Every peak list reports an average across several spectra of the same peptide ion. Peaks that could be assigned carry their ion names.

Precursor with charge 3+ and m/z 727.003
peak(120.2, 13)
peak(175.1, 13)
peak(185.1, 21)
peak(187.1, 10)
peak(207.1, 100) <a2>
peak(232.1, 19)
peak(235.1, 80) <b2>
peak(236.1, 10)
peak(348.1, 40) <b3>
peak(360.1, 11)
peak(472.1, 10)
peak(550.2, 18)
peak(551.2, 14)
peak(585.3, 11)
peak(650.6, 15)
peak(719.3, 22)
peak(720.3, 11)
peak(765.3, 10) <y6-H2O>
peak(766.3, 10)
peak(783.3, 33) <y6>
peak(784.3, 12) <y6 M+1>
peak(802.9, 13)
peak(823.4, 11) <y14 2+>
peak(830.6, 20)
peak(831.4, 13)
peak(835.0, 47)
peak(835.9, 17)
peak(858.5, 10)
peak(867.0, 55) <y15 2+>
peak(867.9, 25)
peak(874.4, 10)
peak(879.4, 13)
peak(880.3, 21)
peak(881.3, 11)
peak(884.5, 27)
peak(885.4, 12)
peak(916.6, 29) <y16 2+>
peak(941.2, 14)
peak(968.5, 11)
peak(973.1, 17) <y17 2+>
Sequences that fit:
1. SFLVSADM[Oxidation]AHALHPNYM[Oxidation]DK [90%]
Share of listed intensity explained: 45%
Bond coverage: 5 of 18
Order not fixed by the main ion series: S1-F2, A6-H13, P14-K19

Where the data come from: Derived from Zea mays. The experiment used HCD for fragmentation. Expect fragment mass errors of up to 0.5 m/z.